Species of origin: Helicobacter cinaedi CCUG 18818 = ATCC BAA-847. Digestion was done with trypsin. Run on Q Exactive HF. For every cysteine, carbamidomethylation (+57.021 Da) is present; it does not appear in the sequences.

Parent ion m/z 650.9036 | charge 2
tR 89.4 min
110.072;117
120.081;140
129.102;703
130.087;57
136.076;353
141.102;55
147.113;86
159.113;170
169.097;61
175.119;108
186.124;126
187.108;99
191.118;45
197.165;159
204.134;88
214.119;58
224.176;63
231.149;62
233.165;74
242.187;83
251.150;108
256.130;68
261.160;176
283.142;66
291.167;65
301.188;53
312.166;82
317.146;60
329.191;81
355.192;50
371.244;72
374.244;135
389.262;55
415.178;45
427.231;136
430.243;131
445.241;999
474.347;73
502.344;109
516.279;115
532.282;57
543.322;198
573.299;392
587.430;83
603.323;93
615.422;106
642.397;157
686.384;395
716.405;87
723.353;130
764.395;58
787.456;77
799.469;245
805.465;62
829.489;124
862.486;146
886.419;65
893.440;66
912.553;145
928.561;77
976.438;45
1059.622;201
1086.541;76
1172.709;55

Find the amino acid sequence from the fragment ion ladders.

The neutral mass calculated from the precursor m/z 650.9036 and charge 2+ is 1299.793 Da.

The y ladder begins at 19.018 (water plus a proton) and is read from the C-terminus:
y1 147.113: +128.095 = K
y2 204.134: +57.021 = G
y3 291.167: +87.033 = S
y5 445.241: +154.074 = perhaps G + P (order unknown)
y6 516.279: +71.038 = A
y7 573.299: +57.020 = G
y8 686.384: +113.085 = L/I
y9 799.469: +113.085 = L/I
y10 912.553: +113.084 = L/I
y11 1059.622: +147.069 = F
y12 1172.709: +113.087 = L/I
End of the y ladder to MH+: 128.09 = K

Here is the b series, read from the N-terminus and starting from a proton (1.007):
b2 242.187: +241.180 = perhaps K + L/I (order unknown)
b4 502.344: +260.157 = perhaps F + L/I (order unknown)
b5 615.422: +113.078 = L/I

Reading, N- to C-terminus: KLFLLLGA[154.074 Da]SGK (unresolved stretches are given as masses). Read L as L or I.

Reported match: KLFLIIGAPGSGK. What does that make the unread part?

154.074: PG, 154.074 by calculation
Calculated mass 1299.791 Da; observed 1299.793 Da.

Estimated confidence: secure, 99%
Ions assigned: [(445.241, "y5"), (129.102, "y1-H2O"), (686.384, "y8"), (573.299, "y7"), (799.469, "y9"), (1059.622, "y11"), (261.160, "int(LF)"), (642.397, "precursor-NH3^2+"), (912.553, "y10"), (120.081, "immonium F"), (427.231, "y5-H2O"), (374.244, "int(LFL)"), (186.124, "y2-H2O"), (516.279, "y6"), (502.344, "b4"), (615.422, "b5"), (187.108, "y2-NH3"), (204.134, "y2"), (147.113, "y1"), (587.430, "a5"), (242.187, "b2"), (233.165, "int(LF-CO)"), (474.347, "a4"), (371.244, "b3-H2O"), (283.142, "int(GAPG)"), (291.167, "y3"), (224.176, "b2-H2O"), (169.097, "int(AP)"), (130.087, "y1-NH3"), (141.102, "int(AP-CO)"), (1172.709, "y12")]